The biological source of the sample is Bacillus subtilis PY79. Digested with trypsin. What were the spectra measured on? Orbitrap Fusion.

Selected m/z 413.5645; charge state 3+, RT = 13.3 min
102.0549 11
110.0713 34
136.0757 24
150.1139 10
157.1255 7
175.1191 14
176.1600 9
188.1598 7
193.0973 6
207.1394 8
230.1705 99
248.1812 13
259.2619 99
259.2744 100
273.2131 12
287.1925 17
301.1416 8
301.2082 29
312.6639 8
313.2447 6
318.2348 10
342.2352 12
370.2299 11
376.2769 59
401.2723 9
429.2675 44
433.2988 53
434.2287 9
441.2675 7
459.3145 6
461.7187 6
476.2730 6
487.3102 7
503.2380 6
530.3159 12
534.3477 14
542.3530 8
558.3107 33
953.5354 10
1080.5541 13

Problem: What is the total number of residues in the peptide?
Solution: It contains 7 residues.

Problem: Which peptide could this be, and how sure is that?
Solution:
- [+229.1629]-AQEM[+15.9949]TGK[+229.1629] | firm

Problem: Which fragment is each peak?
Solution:
* 376.28 = y1
* 433.30 = y2
* 534.35 = y3
* 301.21 = b1
* 429.27 = b2
* 558.31 = b3
* 273.21 = a1
* 401.27 = a2
* 530.32 = a3
* 102.05 = imm E
* 230.17 = whole tag

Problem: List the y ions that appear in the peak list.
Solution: y1, y2 and y3.

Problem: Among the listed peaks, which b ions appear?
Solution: b1, b2 and b3.